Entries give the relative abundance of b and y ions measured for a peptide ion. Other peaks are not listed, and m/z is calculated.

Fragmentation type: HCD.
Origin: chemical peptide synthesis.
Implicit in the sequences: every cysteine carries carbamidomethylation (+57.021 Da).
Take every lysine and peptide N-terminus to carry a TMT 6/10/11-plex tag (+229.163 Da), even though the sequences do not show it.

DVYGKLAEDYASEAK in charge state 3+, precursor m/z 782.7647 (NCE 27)
345.197 15 b1
376.276 13 y1
444.266 9 b2
447.313 23 y2
511.308 8 b5^2
567.850 16 b6^2
576.355 7 y3
603.368 22 b7^2
607.329 5 b3
663.387 21 y4
667.890 29 b8^2
725.403 100 b9^2
734.425 11 y5
806.935 16 b10^2
841.972 1 y11^2
842.453 19 b11^2
870.483 4 y12^2
885.969 4 b12^2
897.488 21 y6
950.491 8 b13^2
952.014 6 y13^2
986.009 3 b14^2
1001.549 6 y14^2
1012.515 4 y7
1141.557 3 y8
1212.595 1 y9

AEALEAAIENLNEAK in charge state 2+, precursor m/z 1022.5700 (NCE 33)
301.207 51 b1
376.276 100 y1
430.250 98 b2
447.313 98 y2
501.287 95 b3
576.355 31 y3
614.371 81 b4
690.398 47 y4
743.414 96 b5
803.482 22 y5
814.451 75 b6
885.488 89 b7
917.525 38 y6
998.572 45 b8
1046.568 50 y7
1127.615 28 b9
1159.652 30 y8
1230.689 32 y9
1241.657 16 b10
1301.726 33 y10
1354.742 10 b11
1430.769 18 y11
1468.785 4 b12
1543.853 6 y12
1597.827 6 b13
1614.890 6 y13
1668.864 3 b14
1743.933 2 y14

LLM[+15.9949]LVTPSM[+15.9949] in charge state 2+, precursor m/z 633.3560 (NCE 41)
166.053 63 y1
253.085 97 y2
343.254 47 b1
350.138 80 y3
451.186 10 y4
456.338 77 b2
603.374 100 b3
716.458 71 b4
815.526 33 b5
916.574 10 b6

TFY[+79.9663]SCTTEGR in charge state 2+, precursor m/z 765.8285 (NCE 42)
175.119 54 y1
232.140 100 y2
331.218 43 b1
361.183 17 y3
462.231 17 y4
478.286 38 b2
563.278 14 y5
721.316 21 b3
723.309 8 y6
808.348 19 b4
810.341 15 y7
968.379 8 b5
1053.371 4 y8
1069.426 1 b6
1200.439 5 y9

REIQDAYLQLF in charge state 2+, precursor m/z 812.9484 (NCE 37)
166.086 15 y1
279.170 8 y2
386.271 5 b1
407.229 1 y3
436.245 100 b5^2
471.764 60 b6^2
515.314 5 b2
553.296 98 b7^2
609.838 49 b8^2
628.398 4 b3
673.867 52 b9^2
730.409 3 b10^2
756.457 5 b4
871.484 50 b5
942.521 31 b6
1105.584 43 b7
1218.668 24 b8
1346.727 15 b9